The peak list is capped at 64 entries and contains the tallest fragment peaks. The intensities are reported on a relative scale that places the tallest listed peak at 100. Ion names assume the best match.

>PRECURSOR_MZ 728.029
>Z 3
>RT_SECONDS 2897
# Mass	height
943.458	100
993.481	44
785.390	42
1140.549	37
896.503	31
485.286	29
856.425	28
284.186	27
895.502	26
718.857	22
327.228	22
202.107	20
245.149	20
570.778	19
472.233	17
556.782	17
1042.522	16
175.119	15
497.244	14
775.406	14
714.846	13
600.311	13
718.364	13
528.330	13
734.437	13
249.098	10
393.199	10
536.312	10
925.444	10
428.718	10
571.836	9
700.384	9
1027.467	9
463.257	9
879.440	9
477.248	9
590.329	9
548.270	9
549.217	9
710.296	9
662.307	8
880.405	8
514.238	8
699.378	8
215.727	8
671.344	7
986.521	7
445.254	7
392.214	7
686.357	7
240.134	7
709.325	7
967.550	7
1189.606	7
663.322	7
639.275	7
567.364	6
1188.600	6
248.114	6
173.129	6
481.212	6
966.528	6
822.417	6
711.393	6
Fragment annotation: 392.214 y4, 463.257 y5 +A, 600.311 y6 +H, 671.344 y7 +A, 785.390 y9 +GG, 393.199 y9++, 856.425 y10 +A, 428.718 y10++, 943.458 y11 +S, 472.233 y11++, 1042.522 y12 +V, 1189.606 y13 +F, 477.248 b4, 590.329 b5 +L, 822.417 b7 +TM, 879.440 b8 +G, 993.481 b9 +N, 497.244 b9++, 1140.549 b10 +F, 570.778 b10++, 925.444 y11-H2O, 718.857 b14-H2O++
Interpretation: LPEHLTMGNFVSAGGAHASGTK
Match confidence: 99%
Modified residues: none | Formula: C94H148N28O30S | Explained intensity: 48% | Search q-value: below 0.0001 | From protein: Glycolate Oxidase (GOX, D8LDI6) | Position in protein: 199-220 | Neutral mass: 2181.065 Da | Residues the ladder does not order: L1-H4, T6-M7, S19-K22

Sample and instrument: The analysed material came from Ectocarpus siliculosus. Recorded for this sample: strain: Ec32; material: histones from isolated nuclei; extract: acid-extracted histones, SDS-PAGE gel band, protease digest. Digestion: trypsin. The measurements used Q Exactive HF-X as the mass spectrometer and HCD for fragmentation.